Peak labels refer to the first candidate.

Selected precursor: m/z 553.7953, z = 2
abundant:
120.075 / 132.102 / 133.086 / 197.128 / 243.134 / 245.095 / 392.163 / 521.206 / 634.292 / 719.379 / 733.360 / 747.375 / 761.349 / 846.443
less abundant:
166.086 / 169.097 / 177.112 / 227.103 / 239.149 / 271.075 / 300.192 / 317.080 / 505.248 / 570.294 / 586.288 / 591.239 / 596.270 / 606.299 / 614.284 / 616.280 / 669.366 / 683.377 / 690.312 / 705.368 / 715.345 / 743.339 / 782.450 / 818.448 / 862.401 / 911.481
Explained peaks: y1 (132.102); y2-H2O (243.134); internal PM(+15.99)F (392.163); b4 (505.248); internal PM(+15.99)FE (521.206); b5-CH4SO (570.294); a5 (606.299); b5-H2O (616.280); b5 (634.292); b6-CH4SO (683.377); a6 (719.379); internal PM(+15.99)FELV (733.360); b6 (747.375); b7-CH4SO (782.450); a7 (818.448); b7 (846.443)
Assignment: LPM(+15.99)FELVEL
Estimated confidence: 0.55
Other candidates: MEPIYLVEI (prob. 0.45)
More than one sequence is compatible with the scan.

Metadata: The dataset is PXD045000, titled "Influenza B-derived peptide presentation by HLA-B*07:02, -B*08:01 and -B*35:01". Material from Homo sapiens was analysed. Sample conditions: strain: C1R.B*35:01; material: B-lymphoblastoid cells; genotype: transfected with HLA-B*35:01; treatment: uninfected; extract: HLA class I peptides immunopurified with W6/32 antibody; fraction: pool 7. Which protease was used? None; the peptides were measured undigested. Tandem mass spectra were obtained on Q Exactive.